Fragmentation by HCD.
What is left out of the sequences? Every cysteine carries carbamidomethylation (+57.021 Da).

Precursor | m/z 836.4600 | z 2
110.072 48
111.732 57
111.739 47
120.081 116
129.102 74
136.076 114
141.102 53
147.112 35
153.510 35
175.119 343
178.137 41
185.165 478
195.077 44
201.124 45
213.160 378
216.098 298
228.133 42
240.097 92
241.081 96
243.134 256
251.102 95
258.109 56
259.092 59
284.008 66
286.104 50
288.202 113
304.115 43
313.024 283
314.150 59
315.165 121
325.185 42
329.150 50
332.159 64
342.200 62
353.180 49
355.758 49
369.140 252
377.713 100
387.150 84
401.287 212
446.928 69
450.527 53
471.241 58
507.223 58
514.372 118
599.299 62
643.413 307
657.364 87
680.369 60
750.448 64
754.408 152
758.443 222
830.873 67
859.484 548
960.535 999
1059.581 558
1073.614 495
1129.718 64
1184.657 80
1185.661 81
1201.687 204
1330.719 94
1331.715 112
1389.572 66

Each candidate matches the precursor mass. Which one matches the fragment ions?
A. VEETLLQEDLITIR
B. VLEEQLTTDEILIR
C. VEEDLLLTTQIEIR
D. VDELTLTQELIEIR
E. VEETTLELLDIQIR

Choice B, VLEEQLTTDEILIR.

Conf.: 0.99
Matched peaks:
  960.54 y8+
  859.48 y7+
  1073.61 y9+
  185.17 a2+
  213.16 b2+
  175.12 y1+
  643.41 y5+
  243.13 LE internal
  369.14 EEQ-H2O internal
  758.44 y6+
  401.29 y3+
  1201.69 y10+
  514.37 y4+
  288.20 y2+
  1331.72 y11+ iso1
  241.08 EE-H2O internal
  1330.72 y11+
  240.10 EQ-H2O internal
  387.15 EEQ internal
  1185.66 y10-NH3+ iso1
  1184.66 y10-NH3+
  342.20 b3+
  599.30 b5+
  259.09 EE internal
  471.24 b4+
  258.11 EQ internal